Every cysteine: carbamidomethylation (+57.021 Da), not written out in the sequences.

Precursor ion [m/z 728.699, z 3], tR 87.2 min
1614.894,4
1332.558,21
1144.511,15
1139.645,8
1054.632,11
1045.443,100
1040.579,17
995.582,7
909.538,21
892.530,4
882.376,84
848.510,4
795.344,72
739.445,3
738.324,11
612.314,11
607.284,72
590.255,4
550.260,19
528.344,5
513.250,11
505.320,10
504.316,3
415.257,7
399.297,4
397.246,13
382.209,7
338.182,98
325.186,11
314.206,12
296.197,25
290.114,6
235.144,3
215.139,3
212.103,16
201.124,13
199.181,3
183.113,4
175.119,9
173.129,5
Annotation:
- 173.13: a2+
- 175.12: y1+
- 183.11: b2-H2O+
- 201.12: b2+
- 212.10: internal PN
- 215.14: internal IT
- 296.20: b3-H2O+
- 314.21: b3+
- 325.19: internal PNI
- 338.18: y2+
- 382.21: internal PNIG
- 415.26: internal SLIT
- 513.25: internal PNIGM
- 528.34: b5+
- 550.26: y4+
- 590.26: y5-NH3+
- 607.28: y5+
- 612.31: internal PNIGMV
- 738.32: y6+
- 739.45: b7+
- 795.34: y7+
- 882.38: y8+
- 909.54: b9+
- 1040.58: b10+
- 1045.44: y9+
- 1139.65: b11+
- 1144.51: y10+
- 1332.56: y12+
Match: ISLITPNIGMVYSGMGPDYR
Estimated probability: 95%
Competing matches: none
Modifications: none
Molecular formula: C97H154N24O29S2
Calculated mass: 2183.0755 Da
Explained intensity: 91%
Bonds covered: 15 of 19
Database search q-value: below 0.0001
Protein match: Proteasome subunit alpha type (SMACR_06755, A0A8S8ZT95)
Organism: Sordaria macrospora
Observed mass: 2183.075 Da
Residues whose order the peaks leave open: I1-S2, I4-T5, P6-N7, P17-D18

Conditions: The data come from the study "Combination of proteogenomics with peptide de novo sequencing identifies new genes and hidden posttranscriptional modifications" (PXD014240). Origin (species): Sordaria macrospora. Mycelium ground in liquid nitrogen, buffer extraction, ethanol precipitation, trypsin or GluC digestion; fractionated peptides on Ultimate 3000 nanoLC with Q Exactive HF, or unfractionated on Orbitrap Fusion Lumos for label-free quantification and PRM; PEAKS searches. Sample details: strain: R19027 (wild type); genotype: wild type; genome: PRJNA391581; material: mycelium; time: 7 days; medium: BMM liquid medium; method: trypsin digestion, pH 8. The proteins had been digested by trypsin.